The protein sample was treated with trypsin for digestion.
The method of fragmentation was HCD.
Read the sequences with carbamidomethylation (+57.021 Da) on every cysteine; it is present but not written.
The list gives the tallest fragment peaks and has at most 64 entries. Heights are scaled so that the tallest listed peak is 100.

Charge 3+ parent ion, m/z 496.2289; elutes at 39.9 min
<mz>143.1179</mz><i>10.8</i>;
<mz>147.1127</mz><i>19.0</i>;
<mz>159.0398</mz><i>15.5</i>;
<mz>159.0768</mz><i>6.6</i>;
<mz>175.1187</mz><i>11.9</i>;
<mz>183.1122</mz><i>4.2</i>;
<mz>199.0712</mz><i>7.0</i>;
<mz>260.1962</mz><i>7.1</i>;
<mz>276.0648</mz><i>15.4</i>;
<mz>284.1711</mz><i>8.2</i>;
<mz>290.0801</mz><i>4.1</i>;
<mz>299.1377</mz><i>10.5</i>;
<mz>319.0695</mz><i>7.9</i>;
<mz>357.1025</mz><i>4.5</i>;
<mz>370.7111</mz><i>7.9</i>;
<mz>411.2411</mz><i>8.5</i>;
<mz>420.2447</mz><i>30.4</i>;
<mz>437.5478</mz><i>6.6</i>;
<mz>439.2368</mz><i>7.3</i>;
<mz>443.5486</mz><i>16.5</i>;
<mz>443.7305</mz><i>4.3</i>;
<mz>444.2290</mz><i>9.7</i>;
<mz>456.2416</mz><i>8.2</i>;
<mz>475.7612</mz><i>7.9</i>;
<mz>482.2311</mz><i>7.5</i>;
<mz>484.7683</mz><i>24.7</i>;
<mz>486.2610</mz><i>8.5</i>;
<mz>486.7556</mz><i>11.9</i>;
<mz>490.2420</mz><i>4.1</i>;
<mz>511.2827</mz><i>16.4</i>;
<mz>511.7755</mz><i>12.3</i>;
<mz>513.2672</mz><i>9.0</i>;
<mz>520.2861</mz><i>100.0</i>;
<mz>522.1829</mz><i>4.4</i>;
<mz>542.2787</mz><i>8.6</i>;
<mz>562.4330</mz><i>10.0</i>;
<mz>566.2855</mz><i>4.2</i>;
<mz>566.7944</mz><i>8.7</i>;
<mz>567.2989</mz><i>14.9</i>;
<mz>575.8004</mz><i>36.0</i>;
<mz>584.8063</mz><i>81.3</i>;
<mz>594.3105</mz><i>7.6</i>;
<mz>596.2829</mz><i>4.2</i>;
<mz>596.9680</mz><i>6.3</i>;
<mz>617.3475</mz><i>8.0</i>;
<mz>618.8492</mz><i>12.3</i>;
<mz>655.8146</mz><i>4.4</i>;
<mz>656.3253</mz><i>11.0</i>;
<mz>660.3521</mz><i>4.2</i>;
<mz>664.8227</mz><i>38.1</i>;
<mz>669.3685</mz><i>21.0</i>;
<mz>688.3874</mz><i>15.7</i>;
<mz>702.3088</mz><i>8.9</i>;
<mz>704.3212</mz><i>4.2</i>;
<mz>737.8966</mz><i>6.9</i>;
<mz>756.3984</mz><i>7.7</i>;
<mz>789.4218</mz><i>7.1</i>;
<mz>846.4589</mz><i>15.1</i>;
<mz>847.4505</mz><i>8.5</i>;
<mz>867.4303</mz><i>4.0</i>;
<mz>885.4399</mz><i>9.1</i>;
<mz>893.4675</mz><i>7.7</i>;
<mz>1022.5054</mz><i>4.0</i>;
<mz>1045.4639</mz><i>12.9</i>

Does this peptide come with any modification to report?
Yes, as follows: carbamylation on the N-terminus.

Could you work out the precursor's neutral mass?
It is 1485.665 Da, since (m/z − 1.00728) × 3 gives that value.

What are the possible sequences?
[Carbamyl]-DCEAEVRAAASHK, firm

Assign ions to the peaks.
  520.2861 y10(2+)
  584.8063 y11(2+)
  664.8227 y12(2+)
  575.8004 y11-H2O(2+)
  420.2447 y8(2+)
  484.7683 y9(2+)
  147.1127 y1
  443.5486 y12(3+)
  511.2827 y10-H2O(2+)
  159.0398 b1
  511.7755 y10-NH3(2+)
  411.2411 y8-H2O(2+)
  284.1711 y2
  319.0695 b2
  475.7612 y9-H2O(2+)
  370.7111 y7(2+)
  159.0768 AS internal
  655.8146 y12-H2O(2+)
  290.0801 CE internal